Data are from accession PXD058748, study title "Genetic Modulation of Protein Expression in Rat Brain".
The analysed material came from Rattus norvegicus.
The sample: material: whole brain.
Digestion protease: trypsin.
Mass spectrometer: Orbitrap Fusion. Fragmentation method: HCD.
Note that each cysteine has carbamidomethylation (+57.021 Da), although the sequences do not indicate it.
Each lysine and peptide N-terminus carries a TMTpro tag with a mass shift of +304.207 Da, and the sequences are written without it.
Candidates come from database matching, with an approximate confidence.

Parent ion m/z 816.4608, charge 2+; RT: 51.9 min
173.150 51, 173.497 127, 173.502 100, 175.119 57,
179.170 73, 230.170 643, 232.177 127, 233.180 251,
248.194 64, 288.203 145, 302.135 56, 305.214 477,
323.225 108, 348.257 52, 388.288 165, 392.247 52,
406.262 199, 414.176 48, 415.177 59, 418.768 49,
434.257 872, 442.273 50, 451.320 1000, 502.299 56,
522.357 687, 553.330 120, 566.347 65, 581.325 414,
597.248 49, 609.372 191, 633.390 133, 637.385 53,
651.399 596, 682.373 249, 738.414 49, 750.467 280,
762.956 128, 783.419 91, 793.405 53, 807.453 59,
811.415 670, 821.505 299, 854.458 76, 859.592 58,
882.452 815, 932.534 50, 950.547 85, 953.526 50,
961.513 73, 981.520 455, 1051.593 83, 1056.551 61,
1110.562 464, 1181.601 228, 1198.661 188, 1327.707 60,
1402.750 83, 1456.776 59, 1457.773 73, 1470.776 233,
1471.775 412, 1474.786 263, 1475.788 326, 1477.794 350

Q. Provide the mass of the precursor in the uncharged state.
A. The value is 1630.907 Da, the product of (m/z − 1.00728) and 2.

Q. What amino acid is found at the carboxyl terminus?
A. Lysine, K.

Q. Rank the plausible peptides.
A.
1. EFTEAVEAK	high, 99%

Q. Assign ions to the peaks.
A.
y1 451.320
y2 522.357
y3 651.399
y4 750.467
y5 821.505
y6 950.547
y7 1051.593
y8 1198.661
b1 434.257
b2 581.325
b3 682.373
b4 811.415
b5 882.452
b6 981.520
b7 1110.562
b8 1181.601
y3-H2O 633.390
y6-H2O 932.534
b4-H2O 793.405
a1 406.262
a2 553.330
a4 783.419
a5 854.458
a6 953.526
prec-H2O++ 807.453
internal TEA 302.135
whole tag 305.214